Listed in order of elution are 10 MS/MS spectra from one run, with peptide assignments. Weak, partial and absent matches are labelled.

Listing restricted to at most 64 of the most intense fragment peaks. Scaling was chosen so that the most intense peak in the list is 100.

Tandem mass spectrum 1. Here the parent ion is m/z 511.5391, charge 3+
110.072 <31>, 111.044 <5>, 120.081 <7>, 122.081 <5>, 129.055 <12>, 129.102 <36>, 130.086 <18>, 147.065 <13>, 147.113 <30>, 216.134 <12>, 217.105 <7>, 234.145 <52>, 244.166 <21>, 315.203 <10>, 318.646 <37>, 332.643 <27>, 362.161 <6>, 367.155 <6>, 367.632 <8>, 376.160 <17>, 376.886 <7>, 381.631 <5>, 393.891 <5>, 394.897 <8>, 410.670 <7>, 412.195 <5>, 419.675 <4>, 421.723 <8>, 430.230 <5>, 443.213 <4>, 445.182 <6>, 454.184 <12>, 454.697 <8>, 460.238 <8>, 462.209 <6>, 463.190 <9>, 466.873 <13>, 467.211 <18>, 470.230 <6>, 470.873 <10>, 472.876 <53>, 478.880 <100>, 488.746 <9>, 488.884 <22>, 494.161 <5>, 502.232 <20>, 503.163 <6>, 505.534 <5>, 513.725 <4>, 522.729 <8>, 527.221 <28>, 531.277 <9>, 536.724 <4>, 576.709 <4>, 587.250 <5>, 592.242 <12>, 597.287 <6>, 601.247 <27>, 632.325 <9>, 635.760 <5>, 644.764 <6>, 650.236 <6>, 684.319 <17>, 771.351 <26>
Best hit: REGS(ph)DHSSSFESK
Certainty: 0.95
Runners-up: none in contention
Protein: PHD finger protein 3 (PHF3, Q92576)
Species: Homo sapiens
Residues whose order the peaks leave open: R1-H6, S9-E11
Fragment annotation: {"immonium H": 110.07, "immonium F": 120.08, "y1-18": 129.10, "y1-17": 130.09, "y1": 147.11, "y2-18": 216.13, "y2": 234.15, "b6-98(2+)": 332.64, "b7-98(2+)": 376.16, "b6(2+)": 381.63, "b4-98": 412.20, "b8-98(2+)": 419.68, "b9-98(2+)": 463.19, "precursor-98(3+)": 478.88, "precursor-18(3+)": 505.53, "b5-98": 527.22, "b10-98(2+)": 536.72, "b10-18(2+)": 576.71, "y5": 597.29, "b11-98(2+)": 601.25, "b12-98(2+)": 644.76, "b11(2+)": 650.24, "y6": 684.32, "y7": 771.35}

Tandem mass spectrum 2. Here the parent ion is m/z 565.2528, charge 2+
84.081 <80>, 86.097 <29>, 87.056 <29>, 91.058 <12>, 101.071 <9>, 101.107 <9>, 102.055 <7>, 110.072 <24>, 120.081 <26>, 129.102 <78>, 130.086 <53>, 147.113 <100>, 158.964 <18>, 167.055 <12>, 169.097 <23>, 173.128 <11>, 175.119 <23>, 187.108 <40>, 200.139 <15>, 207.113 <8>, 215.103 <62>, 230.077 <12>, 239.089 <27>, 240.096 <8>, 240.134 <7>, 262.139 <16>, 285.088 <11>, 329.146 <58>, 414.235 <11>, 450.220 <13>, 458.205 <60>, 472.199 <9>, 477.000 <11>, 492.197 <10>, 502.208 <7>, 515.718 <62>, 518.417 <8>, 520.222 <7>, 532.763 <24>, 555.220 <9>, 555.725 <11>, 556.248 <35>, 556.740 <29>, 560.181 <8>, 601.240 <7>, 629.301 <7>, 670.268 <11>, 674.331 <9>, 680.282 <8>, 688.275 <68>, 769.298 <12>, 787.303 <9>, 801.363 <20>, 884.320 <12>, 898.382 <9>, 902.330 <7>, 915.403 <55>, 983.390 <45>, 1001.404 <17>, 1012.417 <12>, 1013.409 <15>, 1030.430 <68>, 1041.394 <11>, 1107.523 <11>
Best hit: VDNISESTDK with a sodium ion in place of a proton (+21.982 Da) (unlocalised)
Certainty: 0.90
Runners-up: none in contention
Protein: PHD finger protein 3 (PHF3, Q92576)
Species: Homo sapiens
Fragment annotation: {"immonium K-17": 84.08, "immonium L/I": 86.10, "immonium N": 87.06, "immonium K": 101.11, "y1-18": 129.10, "y1-17": 130.09, "y1": 147.11, "a2": 187.11, "b2": 215.10, "internal DN": 230.08, "y2": 262.14, "b3": 329.15, "y4": 450.22, "y8(2+)": 458.21, "y9(2+)": 515.72, "precursor-18(2+)": 556.25, "precursor-17(2+)": 556.74, "y5": 601.24, "y6-18": 670.27, "b6": 680.28, "y6": 688.28, "y7": 801.36, "y8-17": 898.38, "y8": 915.40, "b9": 983.39, "y9-18": 1012.42, "y9-17": 1013.41, "y9": 1030.43}

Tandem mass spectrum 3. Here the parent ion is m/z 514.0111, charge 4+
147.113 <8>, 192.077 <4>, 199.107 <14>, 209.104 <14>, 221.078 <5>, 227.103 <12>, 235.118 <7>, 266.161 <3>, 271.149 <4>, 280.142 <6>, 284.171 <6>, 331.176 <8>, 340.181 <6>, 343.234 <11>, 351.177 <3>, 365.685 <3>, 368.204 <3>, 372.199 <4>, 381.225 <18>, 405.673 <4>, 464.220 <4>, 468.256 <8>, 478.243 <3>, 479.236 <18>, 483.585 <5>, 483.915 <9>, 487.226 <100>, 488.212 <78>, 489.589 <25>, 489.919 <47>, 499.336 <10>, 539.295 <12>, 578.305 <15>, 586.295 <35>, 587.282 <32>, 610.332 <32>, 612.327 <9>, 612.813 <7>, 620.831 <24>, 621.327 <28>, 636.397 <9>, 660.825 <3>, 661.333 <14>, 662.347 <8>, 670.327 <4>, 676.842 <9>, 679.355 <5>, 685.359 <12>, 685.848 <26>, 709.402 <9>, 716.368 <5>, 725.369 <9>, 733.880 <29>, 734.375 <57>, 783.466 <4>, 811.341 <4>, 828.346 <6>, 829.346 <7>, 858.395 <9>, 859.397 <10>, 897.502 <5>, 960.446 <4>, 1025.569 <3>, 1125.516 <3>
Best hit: RNTDVPESQ(deam)QNFHRPVK
Certainty: 0.65
Runners-up: RNTDVPESQQ(deam)NFHRPVK, probability 0.10; RN(deam)TDVPESQQNFHRPVK, probability 0.10
Protein: PHD finger protein 3 (PHF3, Q92576)
Species: Homo sapiens
Fragment annotation (top candidate): {"y1": 147.11, "internal PE-28": 199.11, "internal PE": 227.10, "b2": 271.15, "y3": 343.23, "b3": 372.20, "b4": 487.23, "y12(3+)": 489.92, "y4": 499.34, "b5": 586.30, "y10-18(2+)": 612.33, "y10-17(2+)": 612.81, "y10(2+)": 621.33, "y5": 636.40, "y11-18(2+)": 676.84, "y11(2+)": 685.85, "y12-18(2+)": 725.37, "y12(2+)": 734.38, "y6": 783.47, "y7": 897.50, "y8": 1025.57}

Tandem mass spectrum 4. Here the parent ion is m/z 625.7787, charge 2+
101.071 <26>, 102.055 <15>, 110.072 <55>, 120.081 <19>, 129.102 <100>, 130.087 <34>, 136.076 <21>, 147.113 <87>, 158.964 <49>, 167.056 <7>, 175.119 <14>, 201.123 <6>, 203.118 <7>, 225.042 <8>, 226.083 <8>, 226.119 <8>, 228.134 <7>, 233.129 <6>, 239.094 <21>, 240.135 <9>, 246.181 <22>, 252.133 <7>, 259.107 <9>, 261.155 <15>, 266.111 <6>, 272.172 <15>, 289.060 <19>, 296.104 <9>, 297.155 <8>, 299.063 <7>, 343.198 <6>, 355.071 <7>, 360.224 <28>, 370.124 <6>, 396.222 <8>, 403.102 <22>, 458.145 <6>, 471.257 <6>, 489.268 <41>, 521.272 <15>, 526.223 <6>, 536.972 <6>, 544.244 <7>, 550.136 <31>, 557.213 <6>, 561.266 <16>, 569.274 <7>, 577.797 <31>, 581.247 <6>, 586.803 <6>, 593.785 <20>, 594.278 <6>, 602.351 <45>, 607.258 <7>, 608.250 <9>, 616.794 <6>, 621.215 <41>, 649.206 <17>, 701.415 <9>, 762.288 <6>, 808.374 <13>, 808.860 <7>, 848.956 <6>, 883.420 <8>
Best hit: HC(triox)NM(ox)VLENVK
Certainty: 0.90
Runners-up: none in contention
Protein: Small nuclear ribonucleoprotein Sm D2 (SNRPD2, P62316)
Species: Homo sapiens
Residues whose order the peaks leave open: H1-C2
Fragment annotation: {"immonium E": 102.06, "immonium H": 110.07, "y1-18": 129.10, "y1-17": 130.09, "y1": 147.11, "y2": 246.18, "b2": 289.06, "y3-17": 343.20, "y3": 360.22, "b3": 403.10, "y4-18": 471.26, "y4": 489.27, "b4": 550.14, "y5": 602.35, "a5": 621.22, "b5": 649.21, "y6": 701.42, "b6": 762.29}

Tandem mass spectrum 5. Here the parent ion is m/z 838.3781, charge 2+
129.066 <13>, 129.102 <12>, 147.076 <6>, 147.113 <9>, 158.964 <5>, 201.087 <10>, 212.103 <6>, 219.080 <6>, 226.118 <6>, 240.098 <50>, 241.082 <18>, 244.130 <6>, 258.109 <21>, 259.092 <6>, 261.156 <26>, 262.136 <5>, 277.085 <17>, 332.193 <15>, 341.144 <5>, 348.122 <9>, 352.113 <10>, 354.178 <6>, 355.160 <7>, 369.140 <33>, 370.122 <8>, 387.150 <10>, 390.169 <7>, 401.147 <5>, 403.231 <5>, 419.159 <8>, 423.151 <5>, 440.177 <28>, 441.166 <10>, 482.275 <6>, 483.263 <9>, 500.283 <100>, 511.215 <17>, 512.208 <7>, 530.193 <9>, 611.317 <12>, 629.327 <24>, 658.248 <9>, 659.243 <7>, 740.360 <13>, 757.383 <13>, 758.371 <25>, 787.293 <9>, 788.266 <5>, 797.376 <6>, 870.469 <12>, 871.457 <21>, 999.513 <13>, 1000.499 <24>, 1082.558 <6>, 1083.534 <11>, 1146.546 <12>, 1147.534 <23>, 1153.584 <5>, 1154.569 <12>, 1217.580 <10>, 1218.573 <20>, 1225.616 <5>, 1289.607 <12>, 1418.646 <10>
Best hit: EQEAAM(ox)EIQ(deam)EPAANK
Certainty: 0.95
Runners-up: none in contention
Protein: PHD finger protein 3 (PHF3, Q92576)
Species: Homo sapiens
Residues whose order the peaks leave open: E1-Q2
Fragment annotation: {"y1-18": 129.10, "y1": 147.11, "internal EA": 201.09, "internal AM(ox)": 219.08, "b2-18": 240.10, "b2-17": 241.08, "y2-17": 244.13, "b2": 258.11, "internal Q(deam)E": 259.09, "y2": 261.16, "internal M(ox)E": 277.09, "y3": 332.19, "internal AM(ox)E": 348.12, "internal PAAN": 354.18, "b3-18": 369.14, "b3-17": 370.12, "b3": 387.15, "internal M(ox)EI": 390.17, "y4": 403.23, "internal EAAM(ox)": 419.16, "b4-18": 440.18, "b4-17": 441.17, "y5-17": 483.26, "y5": 500.28, "b5-18": 511.22, "y6-18": 611.32, "y6": 629.33, "b6-18": 658.25, "b6-17": 659.24, "y7-18": 740.36, "y7": 758.37, "b7-18": 787.29, "y8": 871.46, "y9": 1000.50, "y10-64": 1083.53, "y10": 1147.53, "y11-64": 1154.57, "y11": 1218.57, "y12-64": 1225.62, "y12": 1289.61, "y13": 1418.65}

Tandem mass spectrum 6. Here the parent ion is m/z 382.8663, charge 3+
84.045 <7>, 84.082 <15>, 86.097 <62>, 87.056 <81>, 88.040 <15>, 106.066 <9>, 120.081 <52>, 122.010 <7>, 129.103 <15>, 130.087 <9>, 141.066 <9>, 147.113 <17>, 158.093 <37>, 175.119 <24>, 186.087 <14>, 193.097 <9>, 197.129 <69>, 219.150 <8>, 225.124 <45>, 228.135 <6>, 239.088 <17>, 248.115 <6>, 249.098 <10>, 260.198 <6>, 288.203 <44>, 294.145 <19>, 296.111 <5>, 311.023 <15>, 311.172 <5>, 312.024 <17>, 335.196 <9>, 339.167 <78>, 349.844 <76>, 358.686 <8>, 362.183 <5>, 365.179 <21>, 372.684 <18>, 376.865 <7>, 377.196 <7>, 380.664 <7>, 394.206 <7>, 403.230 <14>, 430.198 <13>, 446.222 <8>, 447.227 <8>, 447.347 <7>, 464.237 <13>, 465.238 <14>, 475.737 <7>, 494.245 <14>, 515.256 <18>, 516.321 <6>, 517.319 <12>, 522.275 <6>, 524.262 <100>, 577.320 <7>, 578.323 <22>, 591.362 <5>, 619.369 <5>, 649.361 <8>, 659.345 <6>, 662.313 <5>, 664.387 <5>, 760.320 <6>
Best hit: VPLVAPEDLR, carrying a calcium ion in place of two protons (+37.947 Da) at an undetermined site
Certainty: 0.90
Runners-up: none in contention
Protein: Protein arginine N-methyltransferase 5 (PRMT5, O14744)
Species: Homo sapiens
Fragment annotation: {"immonium L/I": 86.10, "immonium D": 88.04, "y1-17": 158.09, "y1": 175.12, "b2": 197.13, "y2": 288.20, "y9(3+)": 349.84, "precursor-18(3+)": 376.87, "precursor-18(3+) M+1": 377.20, "y3": 403.23, "y8(2+)": 475.74, "y9-18(2+)": 515.26, "y9(2+)": 524.26}

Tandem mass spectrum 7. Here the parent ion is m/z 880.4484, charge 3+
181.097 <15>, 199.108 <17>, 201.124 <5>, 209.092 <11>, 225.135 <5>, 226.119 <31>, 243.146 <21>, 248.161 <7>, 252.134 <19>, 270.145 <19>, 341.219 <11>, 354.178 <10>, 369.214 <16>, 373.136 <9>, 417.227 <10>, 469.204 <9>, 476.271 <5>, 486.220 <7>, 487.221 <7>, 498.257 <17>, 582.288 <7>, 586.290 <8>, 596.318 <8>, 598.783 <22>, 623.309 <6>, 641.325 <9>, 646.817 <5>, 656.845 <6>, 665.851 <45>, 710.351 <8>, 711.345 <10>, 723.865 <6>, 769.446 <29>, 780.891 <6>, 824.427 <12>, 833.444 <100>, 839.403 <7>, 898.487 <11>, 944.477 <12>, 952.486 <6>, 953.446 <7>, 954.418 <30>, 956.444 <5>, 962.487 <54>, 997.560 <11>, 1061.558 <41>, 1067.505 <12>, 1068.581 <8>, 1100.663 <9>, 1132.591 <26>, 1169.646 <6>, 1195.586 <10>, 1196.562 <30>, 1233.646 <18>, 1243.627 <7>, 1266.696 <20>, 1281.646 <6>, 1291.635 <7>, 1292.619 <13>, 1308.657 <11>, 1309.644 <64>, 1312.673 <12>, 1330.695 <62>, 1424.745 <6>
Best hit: NKPQQN(deam)LQEDLPTAVEPLM(ox)EVTK
Certainty: 0.95
Runners-up: none in contention
Protein: PHD finger protein 3 (PHF3, Q92576)
Species: Homo sapiens
Residues whose order the peaks leave open: N1-K2, P3-Q5, E9-D10, P17-L18, E20-V21, T22-K23
Fragment annotation: {"internal PT-18": 181.10, "internal PT": 199.11, "internal VT": 201.12, "b2-18": 225.14, "b2-17": 226.12, "b2": 243.15, "y2": 248.16, "internal PTA-18": 252.13, "internal PTA": 270.15, "internal PQQ": 354.18, "internal PTAV": 369.21, "internal QED": 373.14, "y7(2+)": 417.23, "internal PQQN(deam)": 469.20, "y4": 476.27, "internal N(deam)LQE": 486.22, "internal EPLM(ox)": 487.22, "internal PTAVE": 498.26, "internal PQQN(deam)L": 582.29, "internal PLM(ox)EV": 586.29, "b5": 596.32, "b10(2+)": 598.78, "y5": 623.31, "b11-17(2+)": 646.82, "y12-18(2+)": 656.85, "y12(2+)": 665.85, "internal PQQN(deam)LQ": 710.35, "b6": 711.35, "y7-64": 769.45, "b14-18(2+)": 780.89, "b7": 824.43, "y7": 833.44, "y8-64": 898.49, "y8-18": 944.48, "b8": 952.49, "y8": 962.49, "y9-64": 997.56, "y9": 1061.56, "y10": 1132.59, "y11-64": 1169.65, "b10": 1196.56, "y11": 1233.65, "y12-64": 1266.70, "a11": 1281.65, "b11-18": 1291.64, "b11-17": 1292.62, "b11": 1309.64, "y12-18": 1312.67, "y12": 1330.70}

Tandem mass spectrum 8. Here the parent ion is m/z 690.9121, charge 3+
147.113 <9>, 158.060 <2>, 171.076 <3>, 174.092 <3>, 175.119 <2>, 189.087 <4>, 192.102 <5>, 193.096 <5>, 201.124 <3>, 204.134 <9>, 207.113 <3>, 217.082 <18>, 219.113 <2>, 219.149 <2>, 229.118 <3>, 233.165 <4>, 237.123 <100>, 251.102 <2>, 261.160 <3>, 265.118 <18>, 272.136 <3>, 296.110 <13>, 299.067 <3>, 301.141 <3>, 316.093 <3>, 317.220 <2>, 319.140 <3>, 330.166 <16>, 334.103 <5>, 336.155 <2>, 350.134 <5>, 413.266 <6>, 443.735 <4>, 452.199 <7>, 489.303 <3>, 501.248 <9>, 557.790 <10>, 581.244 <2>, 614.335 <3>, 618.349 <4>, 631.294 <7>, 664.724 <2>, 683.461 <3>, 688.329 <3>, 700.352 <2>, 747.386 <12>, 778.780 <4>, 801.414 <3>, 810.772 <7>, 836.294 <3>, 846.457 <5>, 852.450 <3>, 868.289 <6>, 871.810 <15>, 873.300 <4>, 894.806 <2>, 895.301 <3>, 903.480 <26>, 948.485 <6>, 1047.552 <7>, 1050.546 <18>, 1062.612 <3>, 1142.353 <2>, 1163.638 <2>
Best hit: TYADYESVNEC(mmts)M(ox)EGVC(mmts)K + a sodium ion in place of a proton (+21.982 Da) (site open)
Certainty: 0.90
Runners-up: none in contention
Protein: Enhancer of rudimentary homolog (ERH, P84090)
Species: Homo sapiens
Fragment annotation: {"y1": 147.11, "a2": 237.12, "b2": 265.12, "y2": 296.11, "b3": 336.16, "internal YAD": 350.13, "y4": 452.20, "y5": 581.24, "y11(2+)": 664.72, "y13-64(2+)": 778.78, "y13(2+)": 810.77, "y14-64(2+)": 836.29, "y14(2+)": 868.29, "y15-18(2+)": 894.81, "y15-17(2+)": 895.30}

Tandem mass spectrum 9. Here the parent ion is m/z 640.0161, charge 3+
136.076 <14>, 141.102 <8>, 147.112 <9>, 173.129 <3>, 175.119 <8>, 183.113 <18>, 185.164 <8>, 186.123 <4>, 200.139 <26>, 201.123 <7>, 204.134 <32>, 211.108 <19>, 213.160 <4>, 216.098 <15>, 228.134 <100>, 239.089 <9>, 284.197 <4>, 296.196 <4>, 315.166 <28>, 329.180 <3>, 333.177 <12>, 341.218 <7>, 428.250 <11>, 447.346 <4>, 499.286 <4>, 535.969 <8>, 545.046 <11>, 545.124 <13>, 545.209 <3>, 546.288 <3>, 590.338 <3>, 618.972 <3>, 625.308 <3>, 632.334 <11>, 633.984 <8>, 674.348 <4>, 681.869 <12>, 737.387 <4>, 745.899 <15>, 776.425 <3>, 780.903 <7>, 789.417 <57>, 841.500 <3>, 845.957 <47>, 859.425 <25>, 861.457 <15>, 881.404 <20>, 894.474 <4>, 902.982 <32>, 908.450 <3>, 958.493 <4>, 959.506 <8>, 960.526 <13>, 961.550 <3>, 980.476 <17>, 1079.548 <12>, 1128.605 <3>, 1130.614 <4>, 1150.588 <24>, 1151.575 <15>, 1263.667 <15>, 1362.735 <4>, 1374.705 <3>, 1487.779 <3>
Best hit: no reliable match

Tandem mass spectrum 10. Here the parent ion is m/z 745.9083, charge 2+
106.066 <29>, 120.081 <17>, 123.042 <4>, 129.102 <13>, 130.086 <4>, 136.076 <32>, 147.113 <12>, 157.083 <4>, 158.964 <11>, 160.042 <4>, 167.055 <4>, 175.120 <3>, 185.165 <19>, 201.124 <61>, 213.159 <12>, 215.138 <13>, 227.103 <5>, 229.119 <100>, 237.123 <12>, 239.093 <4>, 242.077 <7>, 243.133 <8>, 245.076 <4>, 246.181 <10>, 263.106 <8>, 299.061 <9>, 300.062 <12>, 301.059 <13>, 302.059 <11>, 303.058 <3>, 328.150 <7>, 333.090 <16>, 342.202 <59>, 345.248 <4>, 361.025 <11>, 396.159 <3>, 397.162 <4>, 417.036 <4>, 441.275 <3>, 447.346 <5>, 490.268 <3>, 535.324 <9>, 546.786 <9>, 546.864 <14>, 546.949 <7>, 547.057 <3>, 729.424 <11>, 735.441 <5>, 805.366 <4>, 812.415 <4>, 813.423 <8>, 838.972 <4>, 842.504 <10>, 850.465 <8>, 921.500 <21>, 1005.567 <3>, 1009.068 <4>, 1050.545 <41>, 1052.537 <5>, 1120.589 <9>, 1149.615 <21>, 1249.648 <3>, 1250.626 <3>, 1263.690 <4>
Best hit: DILVEADSLW(kyn)VVK
Certainty: 0.90
Runners-up: none in contention
Protein: Serine/threonine-protein kinase 38 (STK38, Q15208)
Species: Homo sapiens
Residues whose order the peaks leave open: D1-I2, S8-L9
Fragment annotation: {"y1-18": 129.10, "y1-17": 130.09, "y1": 147.11, "internal LV-28": 185.17, "a2": 201.12, "internal LV": 213.16, "b2": 229.12, "y2": 246.18, "b3": 342.20, "y3": 345.25, "b4": 441.28, "internal SLW(kyn)V": 490.27, "y4": 535.32, "y6": 735.44, "y7": 850.47, "y8": 921.50, "y9": 1050.55, "y10": 1149.62}

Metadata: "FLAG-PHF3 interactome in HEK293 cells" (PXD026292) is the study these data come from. This one is from Homo sapiens. Anti-FLAG M2 immunoprecipitation from transfected HEK293T lysates, glycine elution, reduction/alkylation, trypsin digest, C18 StageTip desalting; nanoLC (PepMap C18, 120 min gradient) on Q Exactive, data-dependent top-12 MS/MS. Experimental condition: strain: HEK293T; material: cells (anti-FLAG immunoprecipitate); time: 48 h after transfection. Protease used: trypsin. Setup: Q Exactive, HCD.